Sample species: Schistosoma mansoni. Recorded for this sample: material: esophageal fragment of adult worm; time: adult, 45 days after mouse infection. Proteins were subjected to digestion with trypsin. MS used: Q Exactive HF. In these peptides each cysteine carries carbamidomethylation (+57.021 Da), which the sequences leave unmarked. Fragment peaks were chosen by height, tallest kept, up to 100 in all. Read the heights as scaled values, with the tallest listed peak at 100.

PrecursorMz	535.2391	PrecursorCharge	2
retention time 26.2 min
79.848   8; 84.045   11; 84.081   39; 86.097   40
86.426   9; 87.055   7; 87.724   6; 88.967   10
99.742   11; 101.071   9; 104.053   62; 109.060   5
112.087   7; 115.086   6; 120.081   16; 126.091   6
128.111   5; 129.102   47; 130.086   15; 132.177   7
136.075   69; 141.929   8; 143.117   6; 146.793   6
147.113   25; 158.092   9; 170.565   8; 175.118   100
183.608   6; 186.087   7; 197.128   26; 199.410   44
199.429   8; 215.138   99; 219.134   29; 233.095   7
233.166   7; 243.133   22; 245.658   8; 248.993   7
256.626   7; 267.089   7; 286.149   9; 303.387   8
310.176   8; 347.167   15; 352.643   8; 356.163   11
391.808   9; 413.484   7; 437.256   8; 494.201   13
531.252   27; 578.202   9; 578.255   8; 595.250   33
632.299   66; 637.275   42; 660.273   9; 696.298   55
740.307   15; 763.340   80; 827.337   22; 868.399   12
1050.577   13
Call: ELMTTM[+15.9949]GDR
Confidence: fairly high, 90%
Close rivals: none
PTMs: oxidation on M6
Precursor mass error: +5.3 ppm
Explained intensity: 51%
Cleavages seen: 6 of 8
Protein match: Myosin regulatory light chain ef-hand protein (A0A5K4FCT1)
Protein positions: 124-132
Taxon: Schistosoma mansoni
Observed mass: 1068.464 Da
Order taken from the database: E1-L2, G7-D8
Ion assignments:
175.118 y1 +R
347.167 y3 +GD
494.201 y4 +M[+15.9949]
595.250 y5 +T
696.298 y6 +T
827.337 y7 +M
243.133 b2 +EL
158.092 y1-NH3
531.252 y5-CH4SO
632.299 y6-CH4SO
763.340 y7-CH4SO
356.163 b3-H2O
215.138 a2
84.045 imm. E-H2O
86.097 imm. L/I
104.053 imm. M
112.087 imm. R-NH3